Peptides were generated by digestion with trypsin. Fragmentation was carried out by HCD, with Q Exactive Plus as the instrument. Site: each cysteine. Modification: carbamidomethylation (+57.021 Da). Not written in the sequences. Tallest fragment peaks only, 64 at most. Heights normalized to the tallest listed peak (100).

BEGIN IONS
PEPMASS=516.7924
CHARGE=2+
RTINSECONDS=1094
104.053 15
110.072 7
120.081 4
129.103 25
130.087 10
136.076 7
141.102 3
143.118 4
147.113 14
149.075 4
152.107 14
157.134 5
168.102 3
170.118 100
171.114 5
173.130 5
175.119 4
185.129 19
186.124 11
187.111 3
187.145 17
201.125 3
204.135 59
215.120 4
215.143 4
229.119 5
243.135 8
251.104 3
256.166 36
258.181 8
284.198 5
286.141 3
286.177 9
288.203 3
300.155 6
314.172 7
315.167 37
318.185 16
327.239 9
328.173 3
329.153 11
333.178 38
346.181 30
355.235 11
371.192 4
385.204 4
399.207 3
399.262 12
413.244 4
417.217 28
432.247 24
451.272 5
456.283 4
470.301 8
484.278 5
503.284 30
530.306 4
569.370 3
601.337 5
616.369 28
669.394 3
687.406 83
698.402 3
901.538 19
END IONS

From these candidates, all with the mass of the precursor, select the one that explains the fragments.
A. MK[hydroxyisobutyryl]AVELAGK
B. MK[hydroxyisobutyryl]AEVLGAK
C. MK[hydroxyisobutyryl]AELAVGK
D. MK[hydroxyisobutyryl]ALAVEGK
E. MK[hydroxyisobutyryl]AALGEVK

Which one? D, MK[hydroxyisobutyryl]ALAVEGK.

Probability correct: 0.90
Ions assigned:
687.406 y7
204.135 y2
333.178 y3
315.167 y3-H2O
256.166 int ALA
503.284 y5
346.181 b2
417.217 b3
616.369 y6
129.103 y1-H2O
432.247 y4
901.538 y8
185.129 int AL
318.185 a2
104.053 imm(M)
147.113 y1
399.262 int K[hydroxyisobutyryl]AL
355.235 int ALAV
329.153 b2-NH3
186.124 y2-H2O
130.087 y1-NH3
286.177 int K[hydroxyisobutyryl]A
470.301 int K[hydroxyisobutyryl]ALA
258.181 int K[hydroxyisobutyryl]A-CO
300.155 int AVE
451.272 y8(2+)
157.134 int AL-CO
601.337 b5
284.198 int LAV
171.114 int AV
229.119 int VE
143.118 int AV-CO
413.244 int LAVE
530.306 b4
328.173 b2-H2O
201.125 int VE-CO
187.111 y2-NH3
669.394 y7-H2O
399.207 b3-H2O
286.141 int VEG